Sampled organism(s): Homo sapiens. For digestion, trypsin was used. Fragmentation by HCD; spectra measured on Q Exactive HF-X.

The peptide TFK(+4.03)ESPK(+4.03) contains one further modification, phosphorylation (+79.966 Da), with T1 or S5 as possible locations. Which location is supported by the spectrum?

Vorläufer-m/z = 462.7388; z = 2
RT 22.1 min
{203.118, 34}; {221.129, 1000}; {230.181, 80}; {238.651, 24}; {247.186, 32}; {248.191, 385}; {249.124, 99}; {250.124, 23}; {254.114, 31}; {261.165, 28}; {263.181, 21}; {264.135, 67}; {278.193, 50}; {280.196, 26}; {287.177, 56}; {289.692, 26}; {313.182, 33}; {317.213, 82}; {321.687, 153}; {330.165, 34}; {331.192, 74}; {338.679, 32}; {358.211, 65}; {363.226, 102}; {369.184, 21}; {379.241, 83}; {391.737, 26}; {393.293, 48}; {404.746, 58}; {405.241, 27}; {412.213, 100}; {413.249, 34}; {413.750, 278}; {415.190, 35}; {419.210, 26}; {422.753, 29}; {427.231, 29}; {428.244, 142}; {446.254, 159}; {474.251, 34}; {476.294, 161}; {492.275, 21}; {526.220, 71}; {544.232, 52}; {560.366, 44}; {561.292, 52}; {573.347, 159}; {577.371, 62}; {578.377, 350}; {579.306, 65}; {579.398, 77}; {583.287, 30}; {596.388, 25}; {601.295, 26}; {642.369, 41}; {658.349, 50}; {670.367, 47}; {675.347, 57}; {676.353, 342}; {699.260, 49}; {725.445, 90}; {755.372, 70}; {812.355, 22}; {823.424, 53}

Ion evidence (b2 at 249.124, y6 2+ at 412.213 and y6 at 823.424) fits S5, not T1. Site: S5. Peptide: TFK(+4.03)ES(+79.97)PK(+4.03).

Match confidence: very high
Fragment annotation: 221.13 a2, 230.18 y2-H2O, 248.19 y2, 249.12 b2, 280.20 FK(+4.03) internal, 289.69 y5-H3PO4 2+, 317.21 y3-H3PO4, 330.17 y5-NH3 2+, 338.68 y5 2+, 412.21 y6 2+, 413.75 precursor-H3PO4 2+, 415.19 y3, 446.25 y4-H3PO4, 492.28 b4-H2O, 526.22 y4-H2O, 544.23 y4, 578.38 y5-H3PO4, 579.31 b5-H3PO4, 676.35 y5, 725.45 y6-H3PO4, 823.42 y6